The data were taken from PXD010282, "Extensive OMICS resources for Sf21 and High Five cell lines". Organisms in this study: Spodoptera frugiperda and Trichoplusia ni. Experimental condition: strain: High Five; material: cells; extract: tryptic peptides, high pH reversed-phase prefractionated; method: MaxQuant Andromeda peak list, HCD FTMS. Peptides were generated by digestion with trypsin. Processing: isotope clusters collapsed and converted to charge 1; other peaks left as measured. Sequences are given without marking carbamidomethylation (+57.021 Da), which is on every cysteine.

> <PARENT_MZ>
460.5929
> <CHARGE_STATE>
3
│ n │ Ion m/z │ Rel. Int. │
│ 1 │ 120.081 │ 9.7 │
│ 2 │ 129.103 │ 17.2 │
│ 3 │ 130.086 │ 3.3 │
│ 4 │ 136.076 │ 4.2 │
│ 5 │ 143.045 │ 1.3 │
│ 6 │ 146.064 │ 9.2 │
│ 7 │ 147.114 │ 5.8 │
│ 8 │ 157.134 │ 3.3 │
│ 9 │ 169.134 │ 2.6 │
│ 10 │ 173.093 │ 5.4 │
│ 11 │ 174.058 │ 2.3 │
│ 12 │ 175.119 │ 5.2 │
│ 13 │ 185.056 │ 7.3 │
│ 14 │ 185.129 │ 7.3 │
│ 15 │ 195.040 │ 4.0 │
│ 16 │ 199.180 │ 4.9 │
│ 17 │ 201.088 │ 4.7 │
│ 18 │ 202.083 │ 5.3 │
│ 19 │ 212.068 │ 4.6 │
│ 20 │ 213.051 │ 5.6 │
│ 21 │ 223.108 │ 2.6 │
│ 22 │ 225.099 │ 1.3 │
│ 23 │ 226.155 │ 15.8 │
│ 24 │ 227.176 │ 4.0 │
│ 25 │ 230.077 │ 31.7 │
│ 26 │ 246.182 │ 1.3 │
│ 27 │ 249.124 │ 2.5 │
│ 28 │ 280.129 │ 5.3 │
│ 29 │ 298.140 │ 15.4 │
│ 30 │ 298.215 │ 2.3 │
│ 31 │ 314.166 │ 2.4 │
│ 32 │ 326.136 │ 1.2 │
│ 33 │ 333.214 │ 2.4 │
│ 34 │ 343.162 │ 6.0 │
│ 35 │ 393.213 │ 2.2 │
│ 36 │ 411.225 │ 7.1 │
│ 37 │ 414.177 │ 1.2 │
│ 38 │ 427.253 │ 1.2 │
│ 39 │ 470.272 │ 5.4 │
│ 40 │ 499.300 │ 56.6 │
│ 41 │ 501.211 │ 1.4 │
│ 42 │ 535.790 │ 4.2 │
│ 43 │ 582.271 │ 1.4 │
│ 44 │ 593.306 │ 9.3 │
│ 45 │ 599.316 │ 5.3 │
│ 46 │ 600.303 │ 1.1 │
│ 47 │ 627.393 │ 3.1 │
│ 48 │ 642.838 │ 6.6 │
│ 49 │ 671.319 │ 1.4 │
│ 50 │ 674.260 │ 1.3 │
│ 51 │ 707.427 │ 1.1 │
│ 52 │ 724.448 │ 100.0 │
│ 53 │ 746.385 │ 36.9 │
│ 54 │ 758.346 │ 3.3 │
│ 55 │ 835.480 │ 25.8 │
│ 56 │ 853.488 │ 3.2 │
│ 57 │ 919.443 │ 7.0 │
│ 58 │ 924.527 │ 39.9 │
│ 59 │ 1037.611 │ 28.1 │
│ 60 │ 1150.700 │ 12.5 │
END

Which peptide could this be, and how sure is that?
* DNLLAEPKPQVR (confidence 99%)

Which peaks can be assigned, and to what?
175.119 [y1] | 499.300 [y4] | 627.393 [y5] | 724.448 [y6] | 853.488 [y7] | 427.253 [y7++] | 924.527 [y8] | 1037.611 [y9] | 1150.700 [y10] | 230.077 [b2] | 343.162 [b3] | 707.427 [y6-NH3] | 835.480 [y7-H2O] | 212.068 [b2-H2O] | 213.051 [b2-NH3] | 326.136 [b3-NH3] | 202.083 [a2] | 157.134 [internal LA-CO] | 173.093 [internal AE-CO] | 185.129 [internal LA] | 199.180 [internal LL-CO] | 201.088 [internal AE] | 226.155 [internal PK] | 227.176 [internal LL] | 280.129 [internal AEP-H2O] | 298.140 [internal AEP] | 298.215 [internal LLA] | 411.225 [internal LAEP]

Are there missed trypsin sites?
Missed sites: 0.